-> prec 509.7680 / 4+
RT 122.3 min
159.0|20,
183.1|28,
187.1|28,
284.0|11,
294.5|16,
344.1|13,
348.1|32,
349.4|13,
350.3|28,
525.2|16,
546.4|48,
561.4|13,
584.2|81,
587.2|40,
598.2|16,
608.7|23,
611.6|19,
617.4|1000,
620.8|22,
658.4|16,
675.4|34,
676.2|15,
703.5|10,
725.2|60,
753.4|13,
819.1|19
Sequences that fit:
  LTITDSDGATNSTTASLVIR [tentative, 60%]
Measured neutral mass: 2035.043 Da
Peaks accounted for: 187.1: a_2+, 587.2: y_5+, 617.4: y_12++

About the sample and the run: Sampled organism(s): Mus musculus. Conditions of this sample: material: culture supernatant (secretome). Cleavage enzyme: trypsin. Measurements were performed with Q Exactive as the instrument. Fragment m/z values are accurate only to about 0.5.